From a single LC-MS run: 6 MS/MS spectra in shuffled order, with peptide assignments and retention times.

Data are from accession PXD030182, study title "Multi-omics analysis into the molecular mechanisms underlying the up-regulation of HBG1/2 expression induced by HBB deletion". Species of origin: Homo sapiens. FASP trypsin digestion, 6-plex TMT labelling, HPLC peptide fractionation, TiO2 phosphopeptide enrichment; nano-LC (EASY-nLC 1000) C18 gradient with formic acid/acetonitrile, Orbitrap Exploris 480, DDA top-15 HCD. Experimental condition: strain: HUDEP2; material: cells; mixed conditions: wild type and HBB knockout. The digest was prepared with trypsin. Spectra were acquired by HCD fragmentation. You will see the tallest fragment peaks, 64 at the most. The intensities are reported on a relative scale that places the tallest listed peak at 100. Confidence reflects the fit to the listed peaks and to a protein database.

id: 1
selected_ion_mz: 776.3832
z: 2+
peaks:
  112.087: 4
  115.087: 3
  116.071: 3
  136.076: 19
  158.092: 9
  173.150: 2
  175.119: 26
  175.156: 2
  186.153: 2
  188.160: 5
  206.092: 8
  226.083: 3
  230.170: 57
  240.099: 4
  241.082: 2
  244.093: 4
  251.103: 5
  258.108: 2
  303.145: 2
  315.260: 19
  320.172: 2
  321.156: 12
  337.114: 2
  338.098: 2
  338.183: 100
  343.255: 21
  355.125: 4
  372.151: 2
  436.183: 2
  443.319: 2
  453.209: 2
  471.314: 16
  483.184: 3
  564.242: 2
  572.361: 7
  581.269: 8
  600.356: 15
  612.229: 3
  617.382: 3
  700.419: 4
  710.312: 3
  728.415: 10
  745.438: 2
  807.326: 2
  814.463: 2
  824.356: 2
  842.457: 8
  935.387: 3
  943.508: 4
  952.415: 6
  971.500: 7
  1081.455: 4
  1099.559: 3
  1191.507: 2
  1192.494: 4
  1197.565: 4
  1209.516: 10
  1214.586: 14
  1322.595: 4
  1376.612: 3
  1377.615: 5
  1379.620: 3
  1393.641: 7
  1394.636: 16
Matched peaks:
y1 +R: 175.12
y2 +Y: 338.18
y3 +D: 453.21
y4 +Q: 581.27
y5 +E: 710.31
y6 +N: 824.36
y7 +Q: 952.42
y8 +E: 1081.46
y9 +Q: 1209.52
b1 +[TMT6plex]-I: 343.26
b2 +Q: 471.31
b3 +E: 600.36
b4 +Q: 728.42
b5 +N: 842.46
b6 +E: 971.50
b7 +Q: 1099.56
b8 +D: 1214.59
y1-NH3: 158.09
y2-H2O: 320.17
y2-NH3: 321.16
y3-NH3: 436.18
y4-NH3: 564.24
y6-NH3: 807.33
y7-NH3: 935.39
y9-H2O: 1191.51
y9-NH3: 1192.49
b8-NH3: 1197.57
a1: 315.26
a2: 443.32
a3: 572.36
a4: 700.42
a5: 814.46
a6: 943.51
int(NE-H2O): 226.08
int(QE-H2O): 240.10
int(NE): 244.09
int(QE): 258.11
int(EQN): 372.15
imm R-NH3: 112.09
imm Y: 136.08
intact tag: 230.17
Call: [TMT6plex]-IQEQNEQDYR
Estimated confidence: 99%
Next best: none in contention
tR = 36.0 min

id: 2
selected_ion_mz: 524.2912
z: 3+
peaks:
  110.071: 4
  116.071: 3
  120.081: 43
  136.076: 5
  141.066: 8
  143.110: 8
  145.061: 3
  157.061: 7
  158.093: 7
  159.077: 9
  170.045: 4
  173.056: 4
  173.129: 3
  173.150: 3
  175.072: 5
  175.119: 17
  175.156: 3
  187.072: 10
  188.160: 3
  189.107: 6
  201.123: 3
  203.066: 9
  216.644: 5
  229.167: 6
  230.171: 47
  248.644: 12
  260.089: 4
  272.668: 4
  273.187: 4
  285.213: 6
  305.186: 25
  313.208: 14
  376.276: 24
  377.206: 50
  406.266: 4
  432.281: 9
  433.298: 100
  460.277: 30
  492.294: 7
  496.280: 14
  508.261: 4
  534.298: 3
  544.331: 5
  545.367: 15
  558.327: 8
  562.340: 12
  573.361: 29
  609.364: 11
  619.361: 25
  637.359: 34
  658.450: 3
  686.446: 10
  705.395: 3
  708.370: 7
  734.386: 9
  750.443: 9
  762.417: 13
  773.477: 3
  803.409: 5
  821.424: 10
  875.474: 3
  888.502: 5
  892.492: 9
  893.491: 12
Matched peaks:
y1 +K[TMT6plex]: 376.28
y2 +G: 433.30
y3 +E: 562.34
y4 +G: 619.36
y5 +D: 734.39
y6 +S: 821.42
b1 +[TMT6plex]-M[Oxidation]: 377.21
b3 +FI: 637.36
b4 +L: 750.44
y3-H2O: 544.33
y3-H2O 2+: 272.67
y6-H2O: 803.41
b2-CH4SO: 460.28
b3-CH4SO: 573.36
b4-CH4SO: 686.45
b5-CH4SO: 773.48
b6-CH4SO: 888.50
a2: 496.28
a3: 609.36
int(DG-CO): 145.06
int(GE-CO): 159.08
int(DG): 173.06
int(LS-CO): 173.13
int(SD-CO): 175.07
int(GE): 187.07
int(LS): 201.12
int(SD): 203.07
int(SDG): 260.09
imm F: 120.08
intact tag: 230.17
Call: [TMT6plex]-M[Oxidation]FILSDGEGK[TMT6plex]
Estimated confidence: 99%
Next best: none in contention
tR = 77.1 min

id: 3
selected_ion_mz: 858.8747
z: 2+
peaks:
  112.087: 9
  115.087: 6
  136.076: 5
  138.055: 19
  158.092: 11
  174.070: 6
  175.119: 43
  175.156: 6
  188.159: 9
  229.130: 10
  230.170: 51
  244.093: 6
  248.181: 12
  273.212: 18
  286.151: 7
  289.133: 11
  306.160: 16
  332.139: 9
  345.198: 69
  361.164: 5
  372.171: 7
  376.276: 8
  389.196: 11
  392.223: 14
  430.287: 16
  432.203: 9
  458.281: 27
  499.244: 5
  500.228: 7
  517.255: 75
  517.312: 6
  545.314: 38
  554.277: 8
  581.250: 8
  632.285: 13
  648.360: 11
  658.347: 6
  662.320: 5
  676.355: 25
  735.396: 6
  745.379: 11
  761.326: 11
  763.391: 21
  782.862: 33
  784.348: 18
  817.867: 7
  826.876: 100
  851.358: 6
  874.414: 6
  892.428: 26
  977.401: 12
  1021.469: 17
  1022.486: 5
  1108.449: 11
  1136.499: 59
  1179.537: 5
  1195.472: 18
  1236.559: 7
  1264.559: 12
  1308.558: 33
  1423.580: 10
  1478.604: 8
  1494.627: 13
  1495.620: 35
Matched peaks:
y1 +R: 175.12
y2 +M: 306.16
y4 +QM[Oxidation]: 581.25
b1 +[TMT6plex]-D: 345.20
b2 +L: 458.28
b3 +S: 545.31
b4 +M: 676.36
b5 +S: 763.39
b6 +E: 892.43
b7 +E: 1021.47
b8 +D: 1136.50
b9 +Q: 1264.56
y1-NH3: 158.09
y2-NH3: 289.13
y3-CH4SO: 389.20
y4-CH4SO: 517.26
y5-CH4SO: 632.29
y6-CH4SO: 761.33
y8-CH4SO: 977.40
y10-CH4SO: 1195.47
y11-CH4SO: 1308.56
b4-H2O: 658.35
b5-H2O: 745.38
b6-H2O: 874.41
a2: 430.29
a4: 648.36
a5: 735.40
a9: 1236.56
p-CH4SO 2+: 826.88
imm R-NH3: 112.09
intact tag: 230.17
Call: [TMT6plex]-DLSMSEEDQM[Oxidation]MR
Estimated confidence: 98%
Next best: none in contention
tR = 55.5 min

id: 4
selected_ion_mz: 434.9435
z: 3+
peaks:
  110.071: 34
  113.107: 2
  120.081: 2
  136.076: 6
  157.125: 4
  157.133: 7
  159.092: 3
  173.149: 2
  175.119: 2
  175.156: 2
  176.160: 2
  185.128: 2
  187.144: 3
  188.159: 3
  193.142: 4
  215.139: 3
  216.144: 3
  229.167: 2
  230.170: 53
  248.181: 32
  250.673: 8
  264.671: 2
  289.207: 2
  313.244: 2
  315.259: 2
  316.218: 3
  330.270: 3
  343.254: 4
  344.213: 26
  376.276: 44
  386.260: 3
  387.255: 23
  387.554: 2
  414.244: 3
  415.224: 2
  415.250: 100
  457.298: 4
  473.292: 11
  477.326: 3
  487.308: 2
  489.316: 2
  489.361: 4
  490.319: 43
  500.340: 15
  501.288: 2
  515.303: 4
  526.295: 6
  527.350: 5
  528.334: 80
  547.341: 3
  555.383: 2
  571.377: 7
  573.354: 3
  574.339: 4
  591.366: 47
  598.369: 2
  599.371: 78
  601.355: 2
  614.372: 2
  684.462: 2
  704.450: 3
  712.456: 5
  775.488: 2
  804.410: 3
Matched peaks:
y1 +K[TMT6plex]: 376.28
y2 +N: 490.32
y3 +T: 591.37
y4 +I: 704.45
y5 +A: 775.49
b1 +[TMT6plex]-N: 344.21
b2 +A: 415.25
b3 +I: 528.33
b4 +A: 599.37
b5 +I: 712.46
y2-NH3: 473.29
y3-H2O: 573.35
y3-NH3: 574.34
a1: 316.22
a2: 387.26
a3: 500.34
a4: 571.38
a5: 684.46
int(AI-CO): 157.13
int(AI): 185.13
int(IT-CO): 187.14
int(IT): 215.14
intact tag: 230.17
Call: [TMT6plex]-NAIAITNK[TMT6plex]
Estimated confidence: 99%
Next best: none in contention
tR = 60.2 min

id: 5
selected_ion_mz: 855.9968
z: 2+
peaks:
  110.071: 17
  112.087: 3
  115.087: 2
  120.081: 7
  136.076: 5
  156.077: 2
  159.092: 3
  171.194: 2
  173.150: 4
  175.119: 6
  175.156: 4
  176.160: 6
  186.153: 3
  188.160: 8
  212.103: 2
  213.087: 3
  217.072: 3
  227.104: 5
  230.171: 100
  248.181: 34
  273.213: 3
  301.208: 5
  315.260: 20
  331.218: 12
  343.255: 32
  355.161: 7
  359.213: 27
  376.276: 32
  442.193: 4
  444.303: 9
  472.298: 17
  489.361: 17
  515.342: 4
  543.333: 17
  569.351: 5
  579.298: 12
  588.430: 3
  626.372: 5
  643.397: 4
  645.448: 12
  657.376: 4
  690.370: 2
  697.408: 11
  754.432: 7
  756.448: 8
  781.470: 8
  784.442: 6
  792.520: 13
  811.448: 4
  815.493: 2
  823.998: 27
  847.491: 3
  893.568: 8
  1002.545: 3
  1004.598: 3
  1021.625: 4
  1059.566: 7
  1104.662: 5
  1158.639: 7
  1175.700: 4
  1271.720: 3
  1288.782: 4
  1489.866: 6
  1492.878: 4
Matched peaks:
y1 +K[TMT6plex]: 376.28
y2 +L: 489.36
y3 +V: 588.43
y4 +G: 645.45
y5 +F: 792.52
y6 +T: 893.57
y7 +Q: 1021.63
b1 +[TMT6plex]-E: 359.21
b2 +L: 472.30
b3 +A: 543.33
b4 +M[Oxidation]: 690.37
y7-NH3: 1004.60
y8-CH4SO: 1104.66
y9-CH4SO: 1175.70
y10-CH4SO: 1288.78
b4-CH4SO: 626.37
b5-CH4SO: 754.43
b7-CH4SO: 1002.55
b8-CH4SO: 1059.57
b9-CH4SO: 1158.64
b10-CH4SO: 1271.72
a1: 331.22
a2: 444.30
a3: 515.34
p-CH4SO 2+: 824.00
p-NH3 2+: 847.49
imm F: 120.08
intact tag: 230.17
Call: [TMT6plex]-ELAM[Oxidation]QTFGVLK[TMT6plex]
Estimated confidence: 99%
Next best: none in contention
tR = 92.2 min

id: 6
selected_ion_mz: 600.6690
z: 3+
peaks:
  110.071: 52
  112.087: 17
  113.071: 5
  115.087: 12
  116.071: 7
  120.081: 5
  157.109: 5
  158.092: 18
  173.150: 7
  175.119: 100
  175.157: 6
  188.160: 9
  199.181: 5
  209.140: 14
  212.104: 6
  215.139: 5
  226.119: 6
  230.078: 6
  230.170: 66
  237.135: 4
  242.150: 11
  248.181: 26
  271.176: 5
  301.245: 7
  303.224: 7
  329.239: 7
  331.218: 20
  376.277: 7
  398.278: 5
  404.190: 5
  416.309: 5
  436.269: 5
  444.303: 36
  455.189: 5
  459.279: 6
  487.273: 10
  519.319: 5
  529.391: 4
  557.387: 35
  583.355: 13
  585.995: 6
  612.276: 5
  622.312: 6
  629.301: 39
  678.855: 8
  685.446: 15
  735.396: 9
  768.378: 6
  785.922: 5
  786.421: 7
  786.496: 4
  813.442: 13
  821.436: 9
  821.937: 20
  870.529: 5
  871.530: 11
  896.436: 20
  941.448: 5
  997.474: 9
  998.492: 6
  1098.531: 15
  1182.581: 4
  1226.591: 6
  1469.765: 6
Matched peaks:
y1 +R: 175.12
y4 +GGD: 404.19
y6 +PQ: 629.30
y12 2+: 622.31
y13 2+ +L: 678.86
y14 2+ +L: 735.40
b1 +[TMT6plex]-T: 331.22
b2 +L: 444.30
b3 +L: 557.39
b4 +Q: 685.45
b5 +T: 786.50
b14 2+: 813.44
y1-H2O: 157.11
y1-NH3: 158.09
y6-NH3: 612.28
y7-NH3: 768.38
y9-NH3: 896.44
y10-NH3: 997.47
y11-NH3: 1098.53
y12-NH3: 1226.59
a1: 303.22
a2: 416.31
a3: 529.39
int(PQ): 226.12
int(GGD): 230.08
int(LQ): 242.15
int(PQGGD): 455.19
imm R-NH3: 112.09
intact tag: 230.17
Call: [TMT6plex]-TLLQTTGARPQGGDR
Estimated confidence: 99%
Next best: none in contention
tR = 45.1 min